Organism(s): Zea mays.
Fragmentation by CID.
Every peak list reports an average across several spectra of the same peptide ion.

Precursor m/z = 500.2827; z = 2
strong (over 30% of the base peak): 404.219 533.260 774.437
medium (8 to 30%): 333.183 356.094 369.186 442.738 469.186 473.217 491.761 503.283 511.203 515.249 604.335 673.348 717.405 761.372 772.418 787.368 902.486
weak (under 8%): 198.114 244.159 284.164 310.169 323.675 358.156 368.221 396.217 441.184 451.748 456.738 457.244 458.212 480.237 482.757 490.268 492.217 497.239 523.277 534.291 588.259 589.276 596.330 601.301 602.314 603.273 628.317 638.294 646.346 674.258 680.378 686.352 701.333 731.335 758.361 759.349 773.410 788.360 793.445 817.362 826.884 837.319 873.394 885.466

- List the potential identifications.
  PQGLTSLQR
How sure: 99%
Other contenders: none in contention

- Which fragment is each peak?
  * 368.221 = a4
* 396.217 = b4
* 442.738 = y8-H2O++
* 451.748 = y8++
* 480.237 = b5-NH3
* 491.761 = precursor-NH3++
* 503.283 = y4
* 604.335 = y5
* 717.405 = y6
* 774.437 = y7
* 885.466 = y8-NH3
* 902.486 = y8

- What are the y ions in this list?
  y4, y5, y6, y7 and y8.